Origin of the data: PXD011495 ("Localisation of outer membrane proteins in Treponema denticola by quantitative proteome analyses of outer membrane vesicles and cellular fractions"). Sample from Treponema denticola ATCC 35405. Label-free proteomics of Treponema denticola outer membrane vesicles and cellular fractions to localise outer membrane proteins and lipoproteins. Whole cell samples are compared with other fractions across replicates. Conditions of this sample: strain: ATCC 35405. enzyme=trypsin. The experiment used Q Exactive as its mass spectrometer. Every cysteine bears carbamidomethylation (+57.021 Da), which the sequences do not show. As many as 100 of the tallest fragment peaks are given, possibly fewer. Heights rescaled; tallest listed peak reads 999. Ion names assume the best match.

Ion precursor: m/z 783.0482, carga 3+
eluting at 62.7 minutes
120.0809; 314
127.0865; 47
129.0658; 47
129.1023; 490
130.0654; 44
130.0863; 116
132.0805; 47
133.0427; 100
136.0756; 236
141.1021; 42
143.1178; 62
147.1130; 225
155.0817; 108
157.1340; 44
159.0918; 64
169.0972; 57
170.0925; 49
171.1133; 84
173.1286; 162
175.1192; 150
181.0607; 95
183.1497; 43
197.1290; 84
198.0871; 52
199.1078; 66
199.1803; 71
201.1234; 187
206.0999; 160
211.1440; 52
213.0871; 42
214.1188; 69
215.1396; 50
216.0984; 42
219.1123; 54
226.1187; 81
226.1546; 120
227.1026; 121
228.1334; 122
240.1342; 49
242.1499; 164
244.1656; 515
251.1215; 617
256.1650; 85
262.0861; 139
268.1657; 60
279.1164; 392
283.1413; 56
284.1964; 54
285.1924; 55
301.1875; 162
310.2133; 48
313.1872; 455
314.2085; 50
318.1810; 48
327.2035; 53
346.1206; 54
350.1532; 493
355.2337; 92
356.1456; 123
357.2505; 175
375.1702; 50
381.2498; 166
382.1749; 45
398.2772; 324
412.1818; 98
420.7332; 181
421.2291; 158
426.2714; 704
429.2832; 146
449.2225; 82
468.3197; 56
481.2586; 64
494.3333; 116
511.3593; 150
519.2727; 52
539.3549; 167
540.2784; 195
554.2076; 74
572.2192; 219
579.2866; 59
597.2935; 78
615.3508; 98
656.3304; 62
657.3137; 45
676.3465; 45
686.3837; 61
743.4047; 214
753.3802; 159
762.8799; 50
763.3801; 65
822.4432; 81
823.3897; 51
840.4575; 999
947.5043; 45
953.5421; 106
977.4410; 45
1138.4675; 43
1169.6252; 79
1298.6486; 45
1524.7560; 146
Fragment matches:
  147.11 y1
  244.17 y2
  301.19 y3
  429.28 y4
  615.35 y6
  686.38 y7
  743.40 y8
  840.46 y9
  420.73 y9^2
  953.54 y10
  1169.63 y12
  1298.65 y13
  1524.76 y15
  762.88 y15^2
  279.12 b2
  350.15 b3
  449.22 b4
  676.35 b6
  823.39 b7
  129.10 y1-18
  130.09 y1-17
  226.15 y2-18
  822.44 y9-18
  251.12 a2
  421.23 a4
  226.12 int. PGA
  268.17 int. IPG
  283.14 int. PGAG
  284.20 int. AVI
  318.18 int. FAV
  327.20 int. VIN
  356.15 int. PEE
  375.17 int. INM[Oxidation]
  412.18 int. PGAGE
  540.28 int. PGAGEK
  572.22 int. PEETD
  120.08 imm F
  763.38 y15^2+i
Best match: MFAVINM[Oxidation]PEETDIPGAGEKGPK
Match probability: 99%
Elemental formula: C102H163N25O34S2 | Intensity explained: 52% | Backbone bonds with an ion: 16 of 21 | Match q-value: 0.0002 | From protein: Adenylate cyclase, putative (TDE_1986, Q73L79) | Precursor neutral mass: 2346.123 Da | Stretches of unproven order: M1-F2, I5-N6, P8-E9, T11-D12, G17-E18